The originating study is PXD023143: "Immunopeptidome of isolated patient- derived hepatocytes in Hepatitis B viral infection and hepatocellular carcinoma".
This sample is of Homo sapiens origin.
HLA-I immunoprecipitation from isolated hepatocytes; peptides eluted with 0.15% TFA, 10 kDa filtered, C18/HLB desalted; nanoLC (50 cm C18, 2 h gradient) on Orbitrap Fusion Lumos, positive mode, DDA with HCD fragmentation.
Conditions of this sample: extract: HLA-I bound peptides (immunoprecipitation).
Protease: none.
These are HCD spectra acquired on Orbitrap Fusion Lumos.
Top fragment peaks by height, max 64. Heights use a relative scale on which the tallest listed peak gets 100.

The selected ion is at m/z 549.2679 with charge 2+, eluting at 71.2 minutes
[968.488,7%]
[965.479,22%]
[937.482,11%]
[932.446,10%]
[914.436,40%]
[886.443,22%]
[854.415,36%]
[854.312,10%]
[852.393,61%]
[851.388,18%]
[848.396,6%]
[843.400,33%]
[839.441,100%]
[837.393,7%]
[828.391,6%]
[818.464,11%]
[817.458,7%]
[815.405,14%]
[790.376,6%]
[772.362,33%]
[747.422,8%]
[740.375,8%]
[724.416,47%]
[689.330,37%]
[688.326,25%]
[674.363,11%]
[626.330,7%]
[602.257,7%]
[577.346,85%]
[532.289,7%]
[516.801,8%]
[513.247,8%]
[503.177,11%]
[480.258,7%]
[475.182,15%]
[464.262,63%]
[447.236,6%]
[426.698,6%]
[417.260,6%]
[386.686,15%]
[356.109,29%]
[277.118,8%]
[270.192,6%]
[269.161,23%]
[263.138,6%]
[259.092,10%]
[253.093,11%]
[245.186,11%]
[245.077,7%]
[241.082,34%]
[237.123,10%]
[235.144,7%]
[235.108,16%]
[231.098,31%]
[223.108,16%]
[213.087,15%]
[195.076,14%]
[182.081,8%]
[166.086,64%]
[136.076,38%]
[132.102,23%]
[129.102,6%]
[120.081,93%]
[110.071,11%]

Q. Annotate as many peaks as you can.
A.
y1 +F: 166.09
y2 +A: 237.12
y4 +RA: 464.26
y5 +I: 577.35
y6 +F: 724.42
y7 +D: 839.44
y8 +E: 968.49
b2 +EE: 259.09
b6: 790.38
b8 +AA: 932.45
y4-NH3: 447.24
b2-H2O: 241.08
b3-H2O: 356.11
b4-H2O: 503.18
b6-H2O: 772.36
b6-H2O(2+): 386.69
b7-H2O: 843.40
b8-H2O: 914.44
a2: 231.10
int. ED: 245.08
int. IR: 270.19
int. FIR: 417.26
int. DFIR: 532.29
imm F: 120.08

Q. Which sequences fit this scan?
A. EEDFIRAAF
Match probability: 99%